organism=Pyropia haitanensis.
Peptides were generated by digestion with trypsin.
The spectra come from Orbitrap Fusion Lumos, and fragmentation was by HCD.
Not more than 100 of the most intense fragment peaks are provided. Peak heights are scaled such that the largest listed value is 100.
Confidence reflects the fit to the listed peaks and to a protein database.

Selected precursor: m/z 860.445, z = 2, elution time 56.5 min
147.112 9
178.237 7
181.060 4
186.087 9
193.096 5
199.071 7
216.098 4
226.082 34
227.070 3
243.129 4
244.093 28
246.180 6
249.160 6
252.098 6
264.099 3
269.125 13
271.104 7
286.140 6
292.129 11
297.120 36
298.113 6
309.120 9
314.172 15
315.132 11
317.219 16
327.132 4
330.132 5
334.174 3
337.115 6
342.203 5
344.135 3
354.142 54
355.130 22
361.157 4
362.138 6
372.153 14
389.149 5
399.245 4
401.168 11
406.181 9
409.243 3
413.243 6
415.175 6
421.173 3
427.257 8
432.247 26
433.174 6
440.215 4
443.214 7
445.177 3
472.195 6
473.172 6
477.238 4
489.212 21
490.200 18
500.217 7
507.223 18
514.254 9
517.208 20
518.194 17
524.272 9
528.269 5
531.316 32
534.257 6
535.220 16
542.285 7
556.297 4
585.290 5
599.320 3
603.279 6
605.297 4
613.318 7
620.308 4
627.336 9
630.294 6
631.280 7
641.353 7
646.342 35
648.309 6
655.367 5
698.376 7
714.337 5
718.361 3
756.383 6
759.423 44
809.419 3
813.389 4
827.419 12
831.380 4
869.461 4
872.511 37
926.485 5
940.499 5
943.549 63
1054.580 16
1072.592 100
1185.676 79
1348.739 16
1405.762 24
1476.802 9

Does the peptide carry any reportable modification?
No.

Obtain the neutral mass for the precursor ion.
By the relation M = (m/z − 1.00728) × 2, M is 1718.875 Da.

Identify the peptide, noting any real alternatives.
ENAGYIEALLDVDAVK, probability 0.99

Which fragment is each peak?
147.11 y1, 186.09 internal-NA, 216.10 a2, 226.08 b2-H2O, 244.09 b2, 246.18 y2, 286.14 internal-VDA, 292.13 internal-AGY, 297.12 b3-H2O, 314.17 internal-IEA, 315.13 b3, 317.22 y3, 330.13 internal-DVD, 342.20 internal-LLD, 354.14 b4-H2O, 372.15 b4, 401.17 internal-DVDA, 413.24 internal-ALLD, 427.26 internal-IEAL, 432.25 y4, 443.21 internal-LDVD, 477.24 internal-YIEA, 507.22 a5, 517.21 b5-H2O, 518.19 b5-NH3, 531.32 y5, 535.22 b5, 630.29 b6-H2O, 631.28 b6-NH3, 646.34 y6, 759.42 y7, 872.51 y8, 943.55 y9, 1054.58 y10-H2O, 1072.59 y10, 1185.68 y11, 1348.74 y12, 1405.76 y13, 1476.80 y14

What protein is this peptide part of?
Uncharacterized protein (I4F81_005240, A0ACC3BXP8, Pyropia yezoensis), residues 161 to 176 (shared; other genes: 1).

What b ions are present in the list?
b2, b3, b4 and b5.